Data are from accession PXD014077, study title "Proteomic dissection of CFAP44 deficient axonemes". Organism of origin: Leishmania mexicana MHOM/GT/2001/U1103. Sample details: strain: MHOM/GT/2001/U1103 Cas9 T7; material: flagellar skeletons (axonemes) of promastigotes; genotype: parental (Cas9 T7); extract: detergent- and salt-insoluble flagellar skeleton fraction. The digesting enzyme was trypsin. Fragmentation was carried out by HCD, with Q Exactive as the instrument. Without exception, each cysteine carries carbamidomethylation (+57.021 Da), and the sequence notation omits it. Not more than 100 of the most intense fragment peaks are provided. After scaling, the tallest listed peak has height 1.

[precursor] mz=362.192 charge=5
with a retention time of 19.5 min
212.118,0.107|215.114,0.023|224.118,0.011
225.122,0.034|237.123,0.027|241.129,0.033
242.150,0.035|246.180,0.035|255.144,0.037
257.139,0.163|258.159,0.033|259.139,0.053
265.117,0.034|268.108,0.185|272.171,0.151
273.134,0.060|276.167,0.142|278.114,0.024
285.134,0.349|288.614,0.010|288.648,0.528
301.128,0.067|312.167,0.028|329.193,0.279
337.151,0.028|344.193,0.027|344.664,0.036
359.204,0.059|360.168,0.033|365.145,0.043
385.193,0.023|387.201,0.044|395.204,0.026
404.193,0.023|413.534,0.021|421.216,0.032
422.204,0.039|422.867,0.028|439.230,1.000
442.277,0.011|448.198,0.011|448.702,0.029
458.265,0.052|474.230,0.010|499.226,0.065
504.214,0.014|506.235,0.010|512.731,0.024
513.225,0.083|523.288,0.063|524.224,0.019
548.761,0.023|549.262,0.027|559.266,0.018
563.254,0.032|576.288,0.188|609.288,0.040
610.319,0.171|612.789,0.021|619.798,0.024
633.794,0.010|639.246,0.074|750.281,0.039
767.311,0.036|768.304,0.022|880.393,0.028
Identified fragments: 272.17 is y_2 +PR, 329.19 is y_3 +G, 442.28 is y_4 +L, 276.17 is y_7+++ +REV, 242.15 is b_2 +LQ, 880.39 is b_7, 633.79 is b_10++ +TRE, 422.87 is b_10+++, 255.14 is y_2-NH3, 312.17 is y_3-NH3, 225.12 is b_2-NH3
Best match: LQHRDDDTREVLGPR - confident
Modifications: none; Chemical formula: C74H123N27O26; Monoisotopic mass: 1805.9133 Da; Share of listed intensity explained: 15%; Bonds covered: 7 of 14; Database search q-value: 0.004; Organism: Leishmania mexicana; Neutral mass: 1805.924 Da